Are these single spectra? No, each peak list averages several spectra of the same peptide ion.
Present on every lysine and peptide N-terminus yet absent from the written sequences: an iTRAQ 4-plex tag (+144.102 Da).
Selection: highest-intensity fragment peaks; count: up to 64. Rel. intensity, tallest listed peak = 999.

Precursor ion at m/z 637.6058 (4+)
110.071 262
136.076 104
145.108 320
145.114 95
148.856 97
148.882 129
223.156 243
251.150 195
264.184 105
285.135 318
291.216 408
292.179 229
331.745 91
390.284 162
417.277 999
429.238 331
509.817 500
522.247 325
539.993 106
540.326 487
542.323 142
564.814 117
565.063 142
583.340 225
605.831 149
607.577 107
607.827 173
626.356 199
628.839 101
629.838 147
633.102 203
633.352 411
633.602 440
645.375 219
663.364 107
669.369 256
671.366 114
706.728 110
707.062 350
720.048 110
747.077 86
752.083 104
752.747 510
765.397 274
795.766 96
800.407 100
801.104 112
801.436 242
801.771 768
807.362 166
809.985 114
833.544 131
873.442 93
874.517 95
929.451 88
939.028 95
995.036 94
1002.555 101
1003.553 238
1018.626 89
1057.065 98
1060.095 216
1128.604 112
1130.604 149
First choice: FHIEEEGKGVDANGNKVK - firm
Mods: only the fixed ones
Elemental formula: C101[13C]12H183N29[15N]4O33
Theoretical neutral mass: 2546.3940 Da
Intensity explained: 69%
Peak labels:
immonium H	110.071
cleaved tag	145.108
int. HI-CO	223.156
int. HI	251.150
a1	264.184
y1	291.216
b1	292.179
y3++	331.745
y2	390.284
y5++	417.277
b2	429.238
y7++	509.817
y12+++	540.326
b3	542.323
y17++++	564.814
y17++++ iso1	565.063
y13+++	583.340
y14+++	626.356
b8++	629.838
prec-H2O++++	633.102
prec-NH3++++	633.352
prec-NH3++++ iso1	633.602
y10++	645.375
y15+++	669.369
b4	671.366
y16+++	707.062
b16+++	720.048
y17+++	752.747
b11++	765.397
b5	800.407
y12++	809.985
y5	833.544
b6	929.451
y14++	939.028
y15-NH3++	995.036
y15++	1003.553
y7	1018.626
y16++	1060.095

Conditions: The specimen is from Plasmodium falciparum. Fragmentation: HCD.